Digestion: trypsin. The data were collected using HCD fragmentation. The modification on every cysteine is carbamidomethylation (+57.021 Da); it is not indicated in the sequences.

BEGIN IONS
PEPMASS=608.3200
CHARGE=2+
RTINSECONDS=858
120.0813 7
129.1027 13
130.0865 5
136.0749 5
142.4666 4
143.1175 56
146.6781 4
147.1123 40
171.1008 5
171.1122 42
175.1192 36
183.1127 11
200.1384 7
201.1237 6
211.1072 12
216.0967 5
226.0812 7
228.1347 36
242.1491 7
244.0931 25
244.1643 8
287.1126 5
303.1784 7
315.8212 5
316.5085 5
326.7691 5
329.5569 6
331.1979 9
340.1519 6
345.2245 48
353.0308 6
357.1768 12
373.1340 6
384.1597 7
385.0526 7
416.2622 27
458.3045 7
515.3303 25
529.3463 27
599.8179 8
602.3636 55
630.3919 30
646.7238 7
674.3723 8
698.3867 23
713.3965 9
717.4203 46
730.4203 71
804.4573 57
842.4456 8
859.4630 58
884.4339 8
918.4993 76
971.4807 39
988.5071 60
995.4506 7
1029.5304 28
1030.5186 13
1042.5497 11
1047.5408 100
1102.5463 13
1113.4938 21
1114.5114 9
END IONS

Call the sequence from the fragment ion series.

Precursor at m/z 608.3200 and 2+, hence neutral mass 1214.625 Da.

From the C-terminus, the y series, with water plus one proton (19.018) as its origin:
y1 175.1192: +156.1014 = R
y2 303.1784: +128.0592 = Q
y3 416.2622: +113.0838 = L/I
y4 515.3303: +99.0681 = V
y5 602.3636: +87.0333 = S
y6 730.4203: +128.0567 = Q
y7 859.4630: +129.0427 = a gap consistent with E
y8 988.5071: +129.0441 = E
y9 1102.5463: +114.0392 = N
Spacing between the final y ion and MH+: 113.09 = L/I

b series | from N-terminus | start H+ (1.007):
b2 228.1347: +227.1274 = perhaps A + R, or L/I + N, or Q + V (order unknown)
b3 357.1768: +129.0421 = E

Reading, N- to C-terminus: LNE[gap 129.0427]QSVLQR (unresolved stretches are given as masses). Any L could be I.

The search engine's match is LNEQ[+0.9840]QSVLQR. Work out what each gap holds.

129.0427: Q[+0.9840], 129.043 by calculation
The peptide's calculated mass is 1214.626 Da.

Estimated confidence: confident
Assigned peaks:
- y1, 175.1192
- a2, 200.1384
- b2-NH3, 211.1072
- b2, 228.1347
- y2, 303.1784
- b3-NH3, 340.1519
- b3, 357.1768
- internal NEQ[+0.9840], 373.1340
- y3, 416.2622
- y4, 515.3303
- y5, 602.3636
- y6-NH3, 713.3965
- y6, 730.4203
- y7-NH3, 842.4456
- y7, 859.4630
- y8-NH3, 971.4807
- y8, 988.5071
- y9, 1102.5463